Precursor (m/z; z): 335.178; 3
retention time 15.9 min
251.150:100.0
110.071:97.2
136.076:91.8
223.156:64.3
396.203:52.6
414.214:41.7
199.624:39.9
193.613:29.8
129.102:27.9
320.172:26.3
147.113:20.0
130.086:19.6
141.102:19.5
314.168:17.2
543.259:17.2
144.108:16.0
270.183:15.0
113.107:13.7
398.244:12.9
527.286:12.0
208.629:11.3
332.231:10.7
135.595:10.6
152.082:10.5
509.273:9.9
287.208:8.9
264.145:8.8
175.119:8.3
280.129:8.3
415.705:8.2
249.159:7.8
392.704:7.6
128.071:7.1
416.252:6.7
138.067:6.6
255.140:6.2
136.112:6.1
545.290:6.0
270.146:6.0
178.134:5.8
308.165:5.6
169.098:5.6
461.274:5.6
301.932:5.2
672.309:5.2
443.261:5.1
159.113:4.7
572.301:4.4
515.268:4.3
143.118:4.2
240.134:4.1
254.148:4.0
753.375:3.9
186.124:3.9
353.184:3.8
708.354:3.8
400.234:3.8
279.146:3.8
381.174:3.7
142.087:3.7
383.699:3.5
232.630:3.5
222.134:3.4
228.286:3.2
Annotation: 110.071 -> imm. H, 129.102 -> y1-H2O, 130.086 -> y1-NH3, 136.076 -> imm. Y, 147.113 -> y1, 222.134 -> y3-H2O++, 223.156 -> a2, 251.150 -> b2, 332.231 -> y2, 396.203 -> b3-H2O, 414.214 -> b3, 443.261 -> y3-H2O, 461.274 -> y3, 543.259 -> b4, 572.301 -> y4-H2O, 672.309 -> b5, 753.375 -> y5
Best match: HLYEEK[Carbamidomethyl]K (prob. 0.90)
PTMs: carbamidomethylation on K6 | Molecular formula: C45H70N12O14 | Monoisotopic mass: 1002.5134 Da | Bonds covered: 5 of 6 | Measured neutral mass: 1002.512 Da | Order not shown by the fragments: H1-L2

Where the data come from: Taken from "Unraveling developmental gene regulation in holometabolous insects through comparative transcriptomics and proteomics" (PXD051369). Origin (species): Bombyx mori. Experimental condition: material: whole animal; time: egg, freshly laid (white); stage: egg. enzyme=trypsin. Acquisition details: instrument Orbitrap Exploris 480, fragmentation HCD.